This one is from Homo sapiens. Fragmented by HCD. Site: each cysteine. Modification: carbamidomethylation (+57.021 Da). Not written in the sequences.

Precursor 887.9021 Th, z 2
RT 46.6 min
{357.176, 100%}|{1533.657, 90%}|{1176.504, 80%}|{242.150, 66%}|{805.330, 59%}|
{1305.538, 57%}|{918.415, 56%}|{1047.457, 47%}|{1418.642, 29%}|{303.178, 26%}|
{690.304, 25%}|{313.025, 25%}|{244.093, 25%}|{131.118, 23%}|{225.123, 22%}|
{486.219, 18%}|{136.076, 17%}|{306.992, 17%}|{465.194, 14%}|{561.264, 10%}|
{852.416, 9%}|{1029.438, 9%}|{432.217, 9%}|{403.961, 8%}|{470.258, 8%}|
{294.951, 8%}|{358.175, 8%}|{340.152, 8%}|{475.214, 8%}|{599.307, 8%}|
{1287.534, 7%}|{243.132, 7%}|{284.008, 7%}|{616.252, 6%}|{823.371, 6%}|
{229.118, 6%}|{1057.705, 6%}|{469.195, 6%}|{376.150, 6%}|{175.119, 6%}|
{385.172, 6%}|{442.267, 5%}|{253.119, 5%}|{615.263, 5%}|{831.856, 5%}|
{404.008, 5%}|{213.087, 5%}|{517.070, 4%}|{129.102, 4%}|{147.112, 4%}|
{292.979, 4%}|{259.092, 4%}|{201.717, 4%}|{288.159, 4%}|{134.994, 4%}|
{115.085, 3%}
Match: IQDLEEQ[Deamidated]LDEEEGAR
Match confidence: confident
Monoisotopic mass: 1773.7905 Da; Precursor error: -0.5 ppm; Share of listed intensity explained: 77%; Backbone bonds with an ion: 12 of 14; Protein's organism: Homo sapiens
Peak identities:
{357.176, 100%} = b3|{1533.657, 90%} = y13|{1176.504, 80%} = y10|{242.150, 66%} = b2|{805.330, 59%} = y7|
{1305.538, 57%} = y11|{918.415, 56%} = y8|{1047.457, 47%} = y9|{1418.642, 29%} = y12|{303.178, 26%} = y3|
{690.304, 25%} = y6|{313.025, 25%} = ?|{244.093, 25%} = internal QD|{131.118, 23%} = ?|{225.123, 22%} = b2-NH3|
{486.219, 18%} = internal QDLE|{136.076, 17%} = ?|{306.992, 17%} = ?|{465.194, 14%} = ?|{561.264, 10%} = y5|
{852.416, 9%} = ?|{1029.438, 9%} = y9-H2O|{432.217, 9%} = y4|{403.961, 8%} = ?|{470.258, 8%} = b4|
{294.951, 8%} = ?|{358.175, 8%} = ?|{340.152, 8%} = b3-NH3|{475.214, 8%} = ?|{599.307, 8%} = b5|
{1287.534, 7%} = y11-H2O|{243.132, 7%} = internal LE|{284.008, 7%} = ?|{616.252, 6%} = ?|{823.371, 6%} = ?|
{229.118, 6%} = internal DL|{1057.705, 6%} = ?|{469.195, 6%} = ?|{376.150, 6%} = ?|{175.119, 6%} = y1|
{385.172, 6%} = ?|{442.267, 5%} = a4|{253.119, 5%} = ?|{615.263, 5%} = ?|{831.856, 5%} = ?|
{404.008, 5%} = ?|{213.087, 5%} = ?|{517.070, 4%} = ?|{129.102, 4%} = ?|{147.112, 4%} = ?|
{292.979, 4%} = ?|{259.092, 4%} = internal EE|{201.717, 4%} = ?|{288.159, 4%} = ?|{134.994, 4%} = ?|
{115.085, 3%} = ?